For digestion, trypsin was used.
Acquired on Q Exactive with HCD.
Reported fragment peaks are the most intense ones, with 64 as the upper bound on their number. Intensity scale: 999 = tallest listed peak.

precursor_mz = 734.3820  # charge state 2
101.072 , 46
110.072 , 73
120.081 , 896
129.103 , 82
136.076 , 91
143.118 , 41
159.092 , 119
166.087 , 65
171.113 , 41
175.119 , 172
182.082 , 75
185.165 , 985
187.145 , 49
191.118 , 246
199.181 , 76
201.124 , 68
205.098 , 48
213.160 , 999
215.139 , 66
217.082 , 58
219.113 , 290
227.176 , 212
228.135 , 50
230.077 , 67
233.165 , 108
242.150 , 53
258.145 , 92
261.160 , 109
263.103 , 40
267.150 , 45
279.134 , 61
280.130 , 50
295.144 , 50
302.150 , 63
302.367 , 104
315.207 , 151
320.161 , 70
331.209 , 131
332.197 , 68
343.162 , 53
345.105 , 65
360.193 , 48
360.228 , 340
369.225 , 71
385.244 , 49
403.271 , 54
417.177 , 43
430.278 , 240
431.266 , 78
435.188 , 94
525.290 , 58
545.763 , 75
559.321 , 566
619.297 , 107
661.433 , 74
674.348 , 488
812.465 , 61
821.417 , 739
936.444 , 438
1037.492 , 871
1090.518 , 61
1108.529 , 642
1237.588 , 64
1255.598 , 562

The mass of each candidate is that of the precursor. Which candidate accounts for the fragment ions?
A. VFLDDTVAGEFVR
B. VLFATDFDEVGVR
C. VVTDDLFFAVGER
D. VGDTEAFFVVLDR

B
Count of matched b and y ions: 3 for A, 13 for B, 1 for C and 1 for D.

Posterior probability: 99%
Fragment matches: {"120.081": "imm(F)", "175.119": "y1", "185.165": "a2", "191.118": "internal FA-CO", "213.160": "b2", "217.082": "internal TD", "219.113": "internal FA", "233.165": "internal LF-CO", "261.160": "internal LF", "263.103": "internal DF", "302.150": "internal FAT-H2O", "320.161": "internal FAT", "331.209": "y3", "332.197": "internal LFA", "360.228": "b3", "403.271": "a4", "430.278": "y4", "431.266": "b4", "435.188": "internal FATD", "545.763": "y10-H2O²⁺", "559.321": "y5", "619.297": "y11-H2O²⁺", "674.348": "y6", "821.417": "y7", "936.444": "y8", "1037.492": "y9", "1090.518": "y10-H2O", "1108.529": "y10", "1237.588": "y11-H2O", "1255.598": "y11"}